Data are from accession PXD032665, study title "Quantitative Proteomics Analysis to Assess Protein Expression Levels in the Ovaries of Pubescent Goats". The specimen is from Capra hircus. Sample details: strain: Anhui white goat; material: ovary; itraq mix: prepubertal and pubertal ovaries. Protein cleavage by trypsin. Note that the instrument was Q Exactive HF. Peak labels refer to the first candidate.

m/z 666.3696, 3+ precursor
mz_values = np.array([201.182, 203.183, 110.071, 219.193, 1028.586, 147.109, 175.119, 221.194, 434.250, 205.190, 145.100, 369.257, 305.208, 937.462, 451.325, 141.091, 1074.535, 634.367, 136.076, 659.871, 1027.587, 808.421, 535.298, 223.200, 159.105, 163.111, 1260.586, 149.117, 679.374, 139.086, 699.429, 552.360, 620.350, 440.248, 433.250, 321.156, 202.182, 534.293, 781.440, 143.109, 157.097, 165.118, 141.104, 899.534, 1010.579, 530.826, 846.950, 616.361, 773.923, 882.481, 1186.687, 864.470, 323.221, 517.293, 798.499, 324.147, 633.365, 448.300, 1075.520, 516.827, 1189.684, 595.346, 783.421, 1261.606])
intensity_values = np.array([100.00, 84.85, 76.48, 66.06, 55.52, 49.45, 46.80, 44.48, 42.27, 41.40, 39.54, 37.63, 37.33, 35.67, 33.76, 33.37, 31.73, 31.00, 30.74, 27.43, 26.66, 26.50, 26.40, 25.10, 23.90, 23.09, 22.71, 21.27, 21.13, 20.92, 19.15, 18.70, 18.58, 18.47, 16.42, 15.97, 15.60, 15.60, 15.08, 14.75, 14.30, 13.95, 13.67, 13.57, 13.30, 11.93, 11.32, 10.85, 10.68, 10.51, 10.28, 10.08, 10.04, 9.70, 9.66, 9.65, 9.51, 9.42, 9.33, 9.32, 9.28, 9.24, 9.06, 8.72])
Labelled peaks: 175.119 y1 +R | 679.374 y5 | 808.421 y6 +E | 937.462 y7 +E | 1074.535 y8 +H | 1260.586 y9 +W | 369.257 b1²⁺ +(+304.21)-K(+304.21) | 530.826 b3²⁺ +WH | 1189.684 b4 +E | 595.346 b4²⁺ | 659.871 b5²⁺ +E | 773.923 b7²⁺ +VE | 321.156 y2-NH3 | 433.250 y3-H2O | 110.071 Imm-H | 136.076 Imm-Y | 305.208 cleaved tag
Interpretation: (+304.21)-K(+304.21)WHEEVEIYR
Reliability: 99%
Not ruled out: none
Mods: an iTRAQ 8-plex tag on the N-terminus and an iTRAQ 8-plex tag on K1
Chemical formula: C78[13C]14H141N23[15N]2O24
Bond coverage: 7 of 9
Precursor neutral mass: 1996.087 Da